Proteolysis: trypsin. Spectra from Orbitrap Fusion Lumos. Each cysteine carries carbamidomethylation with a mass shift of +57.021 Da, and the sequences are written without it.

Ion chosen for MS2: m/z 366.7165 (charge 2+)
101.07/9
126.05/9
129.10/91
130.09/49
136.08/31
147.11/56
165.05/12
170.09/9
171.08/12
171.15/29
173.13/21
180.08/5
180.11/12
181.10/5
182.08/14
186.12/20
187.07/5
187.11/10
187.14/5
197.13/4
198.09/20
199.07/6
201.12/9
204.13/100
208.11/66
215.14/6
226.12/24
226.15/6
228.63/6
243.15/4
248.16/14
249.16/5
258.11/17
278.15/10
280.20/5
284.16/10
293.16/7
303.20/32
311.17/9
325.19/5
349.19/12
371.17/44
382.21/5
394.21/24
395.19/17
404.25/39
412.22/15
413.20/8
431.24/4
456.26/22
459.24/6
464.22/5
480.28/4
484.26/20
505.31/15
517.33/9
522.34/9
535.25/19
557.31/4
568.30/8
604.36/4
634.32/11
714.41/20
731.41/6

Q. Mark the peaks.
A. 147.11 = y1 +K, 204.13 = y2 +G, 303.20 = y3 +V, 404.25 = y4 +T, 517.33 = y5 +L, 604.36 = y6 +S, 129.10 = y1-H2O, 130.09 = y1-NH3, 186.12 = y2-H2O, 187.11 = y2-NH3, 198.09 = b2-H2O, 199.07 = b2-NH3, 311.17 = b3-H2O, 412.22 = b4-H2O, 413.20 = b4-NH3, 568.30 = b6-H2O, 101.07 = a1

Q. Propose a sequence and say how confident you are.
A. QSLTVGK
Conf.: 99%
Close rivals: none in contention